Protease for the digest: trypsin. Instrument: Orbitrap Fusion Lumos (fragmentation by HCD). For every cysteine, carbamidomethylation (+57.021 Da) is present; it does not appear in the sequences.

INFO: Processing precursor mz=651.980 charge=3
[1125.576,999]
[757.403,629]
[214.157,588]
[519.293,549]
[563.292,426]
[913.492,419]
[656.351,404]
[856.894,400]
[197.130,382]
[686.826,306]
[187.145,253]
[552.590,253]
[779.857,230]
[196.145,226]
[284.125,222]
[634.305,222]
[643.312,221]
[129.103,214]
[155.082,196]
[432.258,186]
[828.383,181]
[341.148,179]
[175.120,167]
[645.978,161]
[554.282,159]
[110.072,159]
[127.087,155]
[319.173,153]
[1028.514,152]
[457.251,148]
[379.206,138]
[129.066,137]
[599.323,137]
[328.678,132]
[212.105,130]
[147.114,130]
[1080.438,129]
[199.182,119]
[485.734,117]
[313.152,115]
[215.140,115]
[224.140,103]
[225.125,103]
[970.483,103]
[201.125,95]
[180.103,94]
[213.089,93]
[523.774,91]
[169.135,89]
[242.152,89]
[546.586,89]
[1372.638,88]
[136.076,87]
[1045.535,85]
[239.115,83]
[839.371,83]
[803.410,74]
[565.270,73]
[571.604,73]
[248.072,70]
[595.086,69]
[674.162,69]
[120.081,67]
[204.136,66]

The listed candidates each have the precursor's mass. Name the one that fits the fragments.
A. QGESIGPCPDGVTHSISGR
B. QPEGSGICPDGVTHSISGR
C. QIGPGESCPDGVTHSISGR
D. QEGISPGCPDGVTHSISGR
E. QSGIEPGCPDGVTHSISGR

C, sequence QIGPGESCPDGVTHSISGR. Matched b and y fragment ions: 14 for A, 14 for B, 20 for C, 14 for D and 14 for E.

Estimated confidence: confident, 99%
Identified fragments: H immonium = 110.07; internal GP-CO = 127.09; internal GP = 155.08; y1 = 175.12; internal VT = 201.13; internal GPG = 212.11; internal PD = 213.09; a2 = 214.16; b2-H2O = 224.14; b2-NH3 = 225.13; internal TH = 239.12; b2 = 242.15; internal SC = 248.07; internal PGE = 284.13; y3 = 319.17; y6^2+ = 328.68; internal GPGE = 341.15; y7^2+ = 379.21; y4 = 432.26; y9^2+ = 457.25; y5 = 519.29; y16^3+ = 552.59; y11-H2O^2+ = 554.28; y11^2+ = 563.29; b6-NH3 = 565.27; y12-H2O^2+ = 634.31; y12^2+ = 643.31; precursor-H2O^3+ = 645.98; y6 = 656.35; y13^2+ = 686.83; y7 = 757.40; y15^2+ = 779.86; y16^2+ = 828.38; y17^2+ = 856.89; y9 = 913.49; y10 = 1028.51; b11-H2O = 1080.44; y11 = 1125.58; y13 = 1372.64